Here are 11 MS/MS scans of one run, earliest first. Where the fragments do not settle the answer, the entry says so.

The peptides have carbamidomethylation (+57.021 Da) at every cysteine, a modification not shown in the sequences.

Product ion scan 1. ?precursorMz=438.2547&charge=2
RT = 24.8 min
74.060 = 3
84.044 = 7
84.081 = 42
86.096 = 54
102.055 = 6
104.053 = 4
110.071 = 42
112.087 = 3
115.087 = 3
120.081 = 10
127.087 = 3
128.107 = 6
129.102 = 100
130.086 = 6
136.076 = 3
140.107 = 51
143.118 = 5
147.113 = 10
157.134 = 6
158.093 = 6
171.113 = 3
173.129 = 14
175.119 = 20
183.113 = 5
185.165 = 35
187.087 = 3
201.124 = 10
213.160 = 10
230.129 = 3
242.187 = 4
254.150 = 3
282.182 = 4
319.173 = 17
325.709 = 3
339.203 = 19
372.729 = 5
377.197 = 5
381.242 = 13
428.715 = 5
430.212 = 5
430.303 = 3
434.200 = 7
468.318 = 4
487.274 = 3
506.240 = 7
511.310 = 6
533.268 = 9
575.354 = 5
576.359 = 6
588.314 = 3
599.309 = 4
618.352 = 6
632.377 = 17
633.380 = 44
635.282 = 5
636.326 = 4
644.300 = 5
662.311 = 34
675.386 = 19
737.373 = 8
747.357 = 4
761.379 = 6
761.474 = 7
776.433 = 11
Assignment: VTGGMK(prop)VK
Assignment confidence: low, 40%
Alternative assignments: none found
Peak assignments: {"147.113": "y1", "430.303": "y3", "675.386": "y6", "776.433": "y7", "201.124": "b2", "129.102": "y1-18", "130.086": "y1-17", "183.113": "b2-18", "173.129": "a2", "74.060": "imm(T)", "84.081": "imm(K-17)", "104.053": "imm(M)"}

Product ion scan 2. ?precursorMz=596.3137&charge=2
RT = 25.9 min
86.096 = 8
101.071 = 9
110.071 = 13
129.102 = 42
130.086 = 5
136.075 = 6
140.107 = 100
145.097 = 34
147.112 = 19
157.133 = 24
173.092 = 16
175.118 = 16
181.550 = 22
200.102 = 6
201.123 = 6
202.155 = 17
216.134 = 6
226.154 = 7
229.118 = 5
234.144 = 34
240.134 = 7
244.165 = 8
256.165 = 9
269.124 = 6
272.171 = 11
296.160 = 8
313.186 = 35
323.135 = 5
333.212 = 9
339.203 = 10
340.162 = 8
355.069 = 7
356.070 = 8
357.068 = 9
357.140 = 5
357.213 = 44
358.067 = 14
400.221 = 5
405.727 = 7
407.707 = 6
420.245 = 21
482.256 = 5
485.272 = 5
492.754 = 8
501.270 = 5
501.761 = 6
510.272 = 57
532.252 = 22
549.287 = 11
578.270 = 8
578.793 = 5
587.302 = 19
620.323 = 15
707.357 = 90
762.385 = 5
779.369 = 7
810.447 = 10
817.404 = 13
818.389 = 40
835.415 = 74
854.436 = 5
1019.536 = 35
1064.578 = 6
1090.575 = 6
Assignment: TAK(prop)QSAESVSK
Assignment confidence: fairly high, 90%
Alternative assignments: none found
Peak assignments: {"147.112": "y1", "234.144": "y2", "333.212": "y3", "420.245": "y4", "549.287": "y5", "620.323": "y6", "707.357": "y7", "835.415": "y8", "1019.536": "y9", "510.272": "y9^2+", "1090.575": "y10", "173.092": "b2", "357.213": "b3", "485.272": "b4", "129.102": "y1-18", "130.086": "y1-17", "216.134": "y2-18", "817.404": "y8-18", "818.389": "y8-17", "501.270": "y9-18^2+", "501.761": "y9-17^2+", "339.203": "b3-18", "145.097": "a2", "256.165": "int. AK(prop)", "313.186": "int. K(prop)Q", "400.221": "int. K(prop)QS", "101.071": "imm(Q)"}

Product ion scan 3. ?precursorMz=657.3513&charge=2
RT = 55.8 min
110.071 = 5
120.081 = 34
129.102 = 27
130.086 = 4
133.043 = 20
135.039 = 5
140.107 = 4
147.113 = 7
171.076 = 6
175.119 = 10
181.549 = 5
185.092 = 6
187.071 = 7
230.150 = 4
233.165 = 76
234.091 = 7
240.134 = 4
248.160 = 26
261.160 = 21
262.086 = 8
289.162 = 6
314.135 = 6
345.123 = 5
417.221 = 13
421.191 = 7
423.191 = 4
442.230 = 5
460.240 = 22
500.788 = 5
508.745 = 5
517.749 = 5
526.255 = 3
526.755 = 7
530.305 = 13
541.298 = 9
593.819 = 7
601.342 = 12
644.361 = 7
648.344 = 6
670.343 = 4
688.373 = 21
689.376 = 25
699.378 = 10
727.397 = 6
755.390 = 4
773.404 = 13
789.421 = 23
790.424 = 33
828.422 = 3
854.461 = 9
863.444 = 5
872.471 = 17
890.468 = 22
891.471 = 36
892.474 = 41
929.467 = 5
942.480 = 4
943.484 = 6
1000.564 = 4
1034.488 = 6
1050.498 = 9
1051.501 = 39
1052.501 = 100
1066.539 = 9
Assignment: unassigned

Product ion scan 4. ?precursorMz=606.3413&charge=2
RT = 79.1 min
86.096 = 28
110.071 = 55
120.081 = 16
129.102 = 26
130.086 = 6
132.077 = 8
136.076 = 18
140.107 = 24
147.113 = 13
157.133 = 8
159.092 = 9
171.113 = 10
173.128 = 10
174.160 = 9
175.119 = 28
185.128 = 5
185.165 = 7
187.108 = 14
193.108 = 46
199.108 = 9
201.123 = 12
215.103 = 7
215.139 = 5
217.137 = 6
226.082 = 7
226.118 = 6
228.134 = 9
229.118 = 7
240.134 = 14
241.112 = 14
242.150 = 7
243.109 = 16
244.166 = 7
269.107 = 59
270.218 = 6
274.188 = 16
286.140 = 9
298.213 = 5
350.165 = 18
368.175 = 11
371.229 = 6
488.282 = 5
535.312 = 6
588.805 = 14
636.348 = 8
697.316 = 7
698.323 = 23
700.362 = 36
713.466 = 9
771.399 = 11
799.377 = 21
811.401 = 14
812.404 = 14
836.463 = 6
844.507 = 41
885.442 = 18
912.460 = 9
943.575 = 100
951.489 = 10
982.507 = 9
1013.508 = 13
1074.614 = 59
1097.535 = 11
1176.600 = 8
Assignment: HMVMQK(prop)LLR
Assignment confidence: fairly high, 90%
Alternative assignments: none found
Peak assignments: {"175.119": "y1", "713.466": "y5", "844.507": "y6", "943.575": "y7", "1074.614": "y8", "269.107": "b2", "368.175": "b3", "811.401": "b6", "350.165": "b3-18", "241.112": "a2", "270.218": "int. K(prop)L-28", "298.213": "int. K(prop)L", "86.096": "imm(L/I)", "110.071": "imm(H)", "812.404": "b6 isotope"}

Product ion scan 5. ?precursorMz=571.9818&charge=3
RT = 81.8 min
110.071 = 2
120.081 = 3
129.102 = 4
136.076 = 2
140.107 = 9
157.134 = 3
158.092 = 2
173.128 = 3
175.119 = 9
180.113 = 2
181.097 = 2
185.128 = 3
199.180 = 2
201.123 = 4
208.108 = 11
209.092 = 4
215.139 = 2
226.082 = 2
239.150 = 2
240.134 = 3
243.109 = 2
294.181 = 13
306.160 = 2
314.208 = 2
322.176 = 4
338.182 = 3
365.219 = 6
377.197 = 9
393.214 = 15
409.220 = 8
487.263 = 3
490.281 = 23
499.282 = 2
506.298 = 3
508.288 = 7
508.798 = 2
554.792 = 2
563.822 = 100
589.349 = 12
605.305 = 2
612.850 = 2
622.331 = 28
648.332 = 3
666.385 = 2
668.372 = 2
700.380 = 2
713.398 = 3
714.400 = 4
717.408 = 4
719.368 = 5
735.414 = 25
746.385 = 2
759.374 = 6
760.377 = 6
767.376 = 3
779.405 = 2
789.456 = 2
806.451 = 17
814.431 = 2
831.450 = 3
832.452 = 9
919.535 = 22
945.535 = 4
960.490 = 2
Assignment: QKLEK(prop)AENQVLAMR
Assignment confidence: fairly high, 90%
Alternative assignments: none found
Peak assignments: {"175.119": "y1", "306.160": "y2", "377.197": "y3", "490.281": "y4", "589.349": "y5", "717.408": "y6", "831.450": "y7", "960.490": "y8", "499.282": "b4", "158.092": "y1-17", "700.380": "y6-17", "814.431": "y7-17", "239.150": "b2-18", "240.134": "b2-17", "120.081": "b2-18^2+", "666.385": "b5-17"}

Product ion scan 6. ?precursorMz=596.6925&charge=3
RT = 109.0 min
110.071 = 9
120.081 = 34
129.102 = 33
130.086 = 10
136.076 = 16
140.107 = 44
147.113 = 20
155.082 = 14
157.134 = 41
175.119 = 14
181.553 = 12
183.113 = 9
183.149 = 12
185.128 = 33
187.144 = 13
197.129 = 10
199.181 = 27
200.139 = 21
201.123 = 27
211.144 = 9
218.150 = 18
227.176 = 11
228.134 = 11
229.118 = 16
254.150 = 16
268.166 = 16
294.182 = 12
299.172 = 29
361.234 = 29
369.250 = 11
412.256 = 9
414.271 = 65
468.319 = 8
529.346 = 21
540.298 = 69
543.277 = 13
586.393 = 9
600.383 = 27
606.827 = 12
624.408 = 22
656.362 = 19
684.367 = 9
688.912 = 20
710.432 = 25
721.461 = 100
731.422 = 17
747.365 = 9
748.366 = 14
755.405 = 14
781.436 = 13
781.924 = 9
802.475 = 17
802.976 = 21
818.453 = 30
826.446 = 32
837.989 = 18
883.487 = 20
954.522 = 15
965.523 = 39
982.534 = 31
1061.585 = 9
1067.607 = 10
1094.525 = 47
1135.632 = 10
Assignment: IANILKDK(prop)DPPIPVAK
Assignment confidence: medium, 80%
Alternative assignments: IANILK(prop)DKDPPIPVAK (very low, 5%)
The doubt is over which residue is modified.
Peak assignments (top candidate): {"147.113": "y1", "218.150": "y2", "414.271": "y4", "624.408": "y6", "721.461": "y7", "361.234": "y7^2+", "1135.632": "y10", "688.912": "y12^2+", "802.475": "y14^2+", "837.989": "y15^2+", "185.128": "b2", "299.172": "b3", "412.256": "b4", "1067.607": "b9", "129.102": "y1-18", "130.086": "y1-17", "200.139": "y2-18", "201.123": "y2-17", "157.134": "a2", "268.166": "int. PVA", "543.277": "int. KDK(prop)D", "802.976": "y14^2+ isotope"}

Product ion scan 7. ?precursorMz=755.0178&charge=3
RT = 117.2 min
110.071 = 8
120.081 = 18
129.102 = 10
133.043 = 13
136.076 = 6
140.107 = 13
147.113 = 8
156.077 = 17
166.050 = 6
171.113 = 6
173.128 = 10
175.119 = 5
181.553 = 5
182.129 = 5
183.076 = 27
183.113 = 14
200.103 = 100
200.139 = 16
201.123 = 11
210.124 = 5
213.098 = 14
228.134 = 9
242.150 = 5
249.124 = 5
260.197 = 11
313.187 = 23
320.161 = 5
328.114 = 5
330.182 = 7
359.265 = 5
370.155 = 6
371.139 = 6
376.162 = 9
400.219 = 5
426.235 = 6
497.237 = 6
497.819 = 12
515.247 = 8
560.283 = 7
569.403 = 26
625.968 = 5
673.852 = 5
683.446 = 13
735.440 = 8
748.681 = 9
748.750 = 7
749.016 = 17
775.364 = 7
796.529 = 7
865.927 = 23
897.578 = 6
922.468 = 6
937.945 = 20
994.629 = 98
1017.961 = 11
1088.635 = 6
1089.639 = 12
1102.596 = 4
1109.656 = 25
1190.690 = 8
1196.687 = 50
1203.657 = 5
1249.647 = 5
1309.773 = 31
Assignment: QVCPLDNREWEFQK(prop)YGH as its M+1 isotope
Assignment confidence: low, 40%
Alternative assignments: none found
Peak assignments: {"156.077": "y1", "213.098": "y2", "376.162": "y3", "560.283": "y4", "775.364": "y11^2+", "937.945": "y14^2+", "1017.961": "y15^2+", "228.134": "b2", "210.124": "b2-18", "370.155": "b3-18", "371.139": "b3-17", "200.139": "a2", "748.681": "p-18^3+", "749.016": "p-17^3+", "110.071": "imm(H)", "120.081": "imm(F)", "133.043": "imm(C(cam))", "136.076": "imm(Y)"}

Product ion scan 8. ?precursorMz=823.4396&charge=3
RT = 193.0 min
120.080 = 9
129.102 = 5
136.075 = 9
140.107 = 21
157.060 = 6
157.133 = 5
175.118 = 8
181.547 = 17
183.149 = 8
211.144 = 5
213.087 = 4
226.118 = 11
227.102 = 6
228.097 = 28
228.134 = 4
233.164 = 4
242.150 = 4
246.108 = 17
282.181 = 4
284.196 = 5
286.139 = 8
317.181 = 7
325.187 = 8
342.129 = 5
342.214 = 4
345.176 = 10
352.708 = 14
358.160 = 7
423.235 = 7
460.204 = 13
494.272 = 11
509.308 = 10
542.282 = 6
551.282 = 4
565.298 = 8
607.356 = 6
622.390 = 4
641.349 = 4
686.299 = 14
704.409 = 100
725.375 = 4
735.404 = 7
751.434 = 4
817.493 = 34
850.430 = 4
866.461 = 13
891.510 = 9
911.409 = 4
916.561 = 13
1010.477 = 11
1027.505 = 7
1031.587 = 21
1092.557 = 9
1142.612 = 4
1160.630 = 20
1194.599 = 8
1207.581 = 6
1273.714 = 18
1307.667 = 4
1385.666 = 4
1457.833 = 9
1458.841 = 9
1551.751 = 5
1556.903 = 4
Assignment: SSAVDPEPQVK(prop)LEDVLPLAFTR as its M+1 isotope
Assignment confidence: fairly high, 90%
Alternative assignments: none found
Peak assignments: {"175.118": "y1", "423.235": "y3", "494.272": "y4", "607.356": "y5", "704.409": "y6", "352.708": "y6^2+", "817.493": "y7", "916.561": "y8", "1031.587": "y9", "1160.630": "y10", "1273.714": "y11", "1457.833": "y12", "1556.903": "y13", "891.510": "y15^2+", "246.108": "b3", "345.176": "b4", "460.204": "b5", "686.299": "b7", "911.409": "b9", "1010.477": "b10", "1194.599": "b11", "1551.751": "b14", "1142.612": "y10-18", "157.060": "b2-18", "228.097": "b3-18", "317.181": "a4", "183.149": "int. LP-28", "211.144": "int. LP", "213.087": "int. DP", "226.118": "int. PQ", "227.102": "int. PE", "228.134": "int. QV", "282.181": "int. PLA", "284.196": "int. VK(prop)", "286.139": "int. AVD", "325.187": "int. PQV", "342.129": "int. DPE", "358.160": "int. LED", "509.308": "int. PQVK(prop)", "542.282": "int. K(prop)LED", "551.282": "int. PEPQV", "622.390": "int. PQVK(prop)L", "735.404": "int. PEPQVK(prop)", "751.434": "int. PQVK(prop)LE", "120.080": "imm(F)", "1458.841": "y12 isotope"}

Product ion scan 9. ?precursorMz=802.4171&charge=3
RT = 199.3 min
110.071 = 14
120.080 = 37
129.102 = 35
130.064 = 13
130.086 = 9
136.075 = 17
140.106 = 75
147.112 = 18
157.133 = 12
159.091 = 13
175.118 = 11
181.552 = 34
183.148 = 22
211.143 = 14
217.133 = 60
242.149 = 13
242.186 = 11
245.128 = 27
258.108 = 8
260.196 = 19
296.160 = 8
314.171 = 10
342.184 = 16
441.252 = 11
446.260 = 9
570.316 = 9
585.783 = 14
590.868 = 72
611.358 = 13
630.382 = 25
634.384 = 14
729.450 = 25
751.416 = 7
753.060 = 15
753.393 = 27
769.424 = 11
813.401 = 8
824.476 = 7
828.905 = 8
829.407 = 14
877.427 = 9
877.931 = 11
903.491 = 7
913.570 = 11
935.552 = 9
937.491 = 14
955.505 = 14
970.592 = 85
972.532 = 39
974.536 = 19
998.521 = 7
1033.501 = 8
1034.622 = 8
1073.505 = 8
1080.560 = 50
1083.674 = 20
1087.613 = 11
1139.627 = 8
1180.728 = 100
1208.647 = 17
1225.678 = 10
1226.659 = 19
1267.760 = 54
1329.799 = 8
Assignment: FPPATENFLYHLAAAEQMLKI as its M+1 isotope
Assignment confidence: fairly high, 90%
Alternative assignments: none found
Peak assignments: {"260.196": "y2", "903.491": "y8", "974.536": "y9", "1087.613": "y10", "1080.560": "y19^2+", "753.060": "y20^3+", "245.128": "b2", "342.184": "b3", "242.186": "y2-18", "937.491": "y16-17^2+", "813.401": "b15-18^2+", "877.931": "b16-18^2+", "217.133": "a2", "110.071": "imm(H)", "120.080": "imm(F)", "136.075": "imm(Y)", "753.393": "y20^3+ isotope"}

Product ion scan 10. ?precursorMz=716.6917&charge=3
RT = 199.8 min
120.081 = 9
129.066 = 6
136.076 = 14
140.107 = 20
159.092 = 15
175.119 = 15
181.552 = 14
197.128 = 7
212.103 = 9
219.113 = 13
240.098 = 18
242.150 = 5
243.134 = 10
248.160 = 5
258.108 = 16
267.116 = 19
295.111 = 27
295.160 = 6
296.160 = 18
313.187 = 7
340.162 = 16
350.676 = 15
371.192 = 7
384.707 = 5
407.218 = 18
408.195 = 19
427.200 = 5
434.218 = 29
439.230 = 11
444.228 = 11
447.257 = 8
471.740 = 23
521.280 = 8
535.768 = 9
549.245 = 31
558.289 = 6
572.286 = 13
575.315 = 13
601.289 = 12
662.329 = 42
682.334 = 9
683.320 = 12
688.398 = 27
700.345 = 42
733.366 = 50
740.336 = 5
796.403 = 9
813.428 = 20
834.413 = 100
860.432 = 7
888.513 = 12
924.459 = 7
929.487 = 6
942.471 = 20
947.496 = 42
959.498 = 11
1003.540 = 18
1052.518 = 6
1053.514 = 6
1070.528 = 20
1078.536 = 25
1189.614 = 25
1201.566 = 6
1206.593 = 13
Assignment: QK(prop)MQQLEQMLTALDQMR
Assignment confidence: medium, 80%
Alternative assignments: none found
Peak assignments: {"175.119": "y1", "434.218": "y3", "549.245": "y4", "662.329": "y5", "733.366": "y6", "834.413": "y7", "947.496": "y8", "1078.536": "y9", "1206.593": "y10", "313.187": "b2", "444.228": "b3", "572.286": "b4", "700.345": "b5", "350.676": "b5^2+", "813.428": "b6", "407.218": "b6^2+", "942.471": "b7", "471.740": "b7^2+", "1070.528": "b8", "535.768": "b8^2+", "1201.566": "b9", "601.289": "b9^2+", "929.487": "y8-18", "296.160": "b2-17", "427.200": "b3-17", "682.334": "b5-18", "683.320": "b5-17", "796.403": "b6-17", "924.459": "b7-18", "1052.518": "b8-18", "240.098": "int. EQ-18", "242.150": "int. QL", "243.134": "int. LE", "258.108": "int. EQ", "371.192": "int. QLE", "1053.514": "b8-18 isotope"}

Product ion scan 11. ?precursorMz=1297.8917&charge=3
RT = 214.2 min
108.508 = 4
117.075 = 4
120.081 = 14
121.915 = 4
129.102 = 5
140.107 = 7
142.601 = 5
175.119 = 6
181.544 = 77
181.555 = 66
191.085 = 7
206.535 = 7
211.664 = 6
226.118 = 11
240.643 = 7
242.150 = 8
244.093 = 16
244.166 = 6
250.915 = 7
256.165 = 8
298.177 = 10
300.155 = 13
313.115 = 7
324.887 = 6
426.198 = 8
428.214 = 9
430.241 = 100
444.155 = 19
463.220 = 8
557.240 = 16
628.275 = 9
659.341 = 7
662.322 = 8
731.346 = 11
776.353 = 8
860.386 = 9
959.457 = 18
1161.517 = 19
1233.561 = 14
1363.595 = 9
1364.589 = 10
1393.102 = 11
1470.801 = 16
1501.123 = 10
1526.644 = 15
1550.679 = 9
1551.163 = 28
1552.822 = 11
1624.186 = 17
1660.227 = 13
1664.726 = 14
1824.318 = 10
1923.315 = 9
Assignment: SMNGALAFVDTSDCTVMN(deam)IAEHYMASDVEWDPTGR
Assignment confidence: low, 55%
Alternative assignments: SMN(deam)GALAFVDTSDCTVMNIAEHYMASDVEWDPTGR (very low, 15%)
The doubt is over which residue is modified.
Peak assignments (top candidate): {"175.119": "y1", "430.241": "y4", "731.346": "y6", "860.386": "y7", "959.457": "y8", "1161.517": "y10", "1363.595": "y12", "1526.644": "y13", "1501.123": "y26^2+", "1624.186": "y28^2+", "444.155": "b5-17", "557.240": "b6-17", "628.275": "b7-17", "191.085": "a2", "242.150": "int. GAL", "256.165": "int. ALA", "300.155": "int. N(deam)IA", "463.220": "int. FVDT", "120.081": "imm(F)", "1364.589": "y12 isotope"}

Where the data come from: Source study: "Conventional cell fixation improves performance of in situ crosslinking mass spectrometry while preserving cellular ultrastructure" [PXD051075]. The study's record names Escherichia coli and Homo sapiens. The sample: strain: A549; material: cells; treatment: 4% formaldehyde fixation; dose: 1 mM labeling reagent; time: 30 min labeling; medium: Ham's F-12K with 10% FBS. The peptides result from digestion with trypsin. The mass spectrometer used was Orbitrap Eclipse, with HCD as the fragmentation method.